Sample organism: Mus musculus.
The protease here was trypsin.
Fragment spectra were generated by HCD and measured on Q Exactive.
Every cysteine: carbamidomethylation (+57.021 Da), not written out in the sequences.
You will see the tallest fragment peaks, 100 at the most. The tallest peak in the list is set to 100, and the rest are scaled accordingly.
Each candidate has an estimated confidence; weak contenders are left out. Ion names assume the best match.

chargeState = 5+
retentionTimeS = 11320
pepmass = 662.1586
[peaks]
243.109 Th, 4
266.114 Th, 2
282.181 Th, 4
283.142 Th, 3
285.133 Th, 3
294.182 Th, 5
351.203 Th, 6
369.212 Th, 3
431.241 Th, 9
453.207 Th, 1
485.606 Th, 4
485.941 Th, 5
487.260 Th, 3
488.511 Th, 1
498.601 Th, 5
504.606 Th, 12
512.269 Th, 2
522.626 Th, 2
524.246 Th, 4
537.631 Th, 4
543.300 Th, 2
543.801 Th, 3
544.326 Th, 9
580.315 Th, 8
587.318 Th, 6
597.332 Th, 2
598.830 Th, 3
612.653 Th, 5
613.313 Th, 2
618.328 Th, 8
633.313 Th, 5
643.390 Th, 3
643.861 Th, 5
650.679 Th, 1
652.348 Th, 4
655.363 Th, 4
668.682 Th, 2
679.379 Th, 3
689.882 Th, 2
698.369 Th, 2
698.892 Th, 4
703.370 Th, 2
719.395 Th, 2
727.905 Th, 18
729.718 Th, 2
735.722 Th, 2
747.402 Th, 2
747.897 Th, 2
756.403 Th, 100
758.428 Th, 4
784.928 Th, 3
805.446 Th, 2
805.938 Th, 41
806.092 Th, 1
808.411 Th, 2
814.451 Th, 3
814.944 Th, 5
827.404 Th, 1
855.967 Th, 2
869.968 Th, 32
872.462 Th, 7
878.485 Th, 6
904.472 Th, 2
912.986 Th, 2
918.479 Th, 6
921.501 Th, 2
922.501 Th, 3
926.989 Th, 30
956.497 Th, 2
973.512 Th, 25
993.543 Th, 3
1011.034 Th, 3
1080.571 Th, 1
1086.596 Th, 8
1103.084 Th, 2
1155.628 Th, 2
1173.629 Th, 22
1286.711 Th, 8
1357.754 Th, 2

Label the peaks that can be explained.
int. QN (243.109), int. PAI (282.181), int. NPA (283.142), int. HF (285.133), y2 (294.182), int. PAIS (369.212), y3 (431.241), y13^3+ (485.606), y13^3+ 13C (485.941), y8^2+ (487.260), b12^3+ (504.606), b13^3+ (537.631), y9^2+ (543.801), y4 (544.326), b14^3+ (580.315), y10^2+ (587.318), b9^2+ (598.830), b15^3+ (618.328), y5 (643.390), y11^2+ (643.861), b16^3+ (650.679), y12^2+ (679.379), b11-H2O^2+ (689.882), b11^2+ (698.892), y13-NH3^2+ (719.395), y13^2+ (727.905), b12-NH3^2+ (747.897), b12^2+ (756.403), y14^2+ (784.928), b13^2+ (805.938), b14^2+ (869.968), y7 (872.462), b15-NH3^2+ (918.479), b15^2+ (926.989), y8 (973.512), b17^2+ (1011.034), y9 (1086.596), y10-H2O (1155.628), y10 (1173.629), y11 (1286.711), y12 (1357.754)

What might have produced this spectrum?
HRELYLRVELSDVQNPAISITDNVLHFK
Confidence: secure

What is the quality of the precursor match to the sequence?
The theoretical m/z is 662.1577, which gives an error of +1.4 ppm.

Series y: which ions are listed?
y2, y3, y4, y5, y7, y8, y9, y10, y11, y12, y13 and y14.

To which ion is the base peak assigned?
At m/z 756.403 the ion is b12^2+, which denotes the first 12 residues (HRELYLRVELSD), charge 2+.